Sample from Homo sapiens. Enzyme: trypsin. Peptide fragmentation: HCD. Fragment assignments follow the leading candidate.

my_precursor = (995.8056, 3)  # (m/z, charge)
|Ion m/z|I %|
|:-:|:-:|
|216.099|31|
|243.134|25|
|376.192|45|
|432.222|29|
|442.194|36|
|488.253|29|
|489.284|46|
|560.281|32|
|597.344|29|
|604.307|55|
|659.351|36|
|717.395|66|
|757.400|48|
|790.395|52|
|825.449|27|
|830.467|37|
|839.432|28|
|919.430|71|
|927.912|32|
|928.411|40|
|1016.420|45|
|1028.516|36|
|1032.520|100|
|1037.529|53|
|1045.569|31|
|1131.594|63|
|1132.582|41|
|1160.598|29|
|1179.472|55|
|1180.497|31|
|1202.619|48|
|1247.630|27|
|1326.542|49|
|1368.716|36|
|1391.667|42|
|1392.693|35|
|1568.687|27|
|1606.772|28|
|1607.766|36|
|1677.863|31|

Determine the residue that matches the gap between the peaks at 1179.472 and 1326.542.
Between the peaks lies a gap of 147.070, matching phenylalanine (F), for which the residue mass is 147.068.

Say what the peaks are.
y9	1032.520
y8	919.430
y10	1131.594
b9	1179.472
y7	790.395
b10	1326.542
y11	1202.619
b8	1016.420
b15++ iso1	928.411
y6	659.351
y5	560.281
b15++	927.912
y4	432.222
b12	1568.687

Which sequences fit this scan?
1) HWNSFNTEYFLESQAVIEMVQEAGR (confident)

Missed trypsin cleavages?
No.

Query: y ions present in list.
y4, y5, y6, y7, y8, y9, y10 and y11.

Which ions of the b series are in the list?
b8, b9, b10, b12 and b15.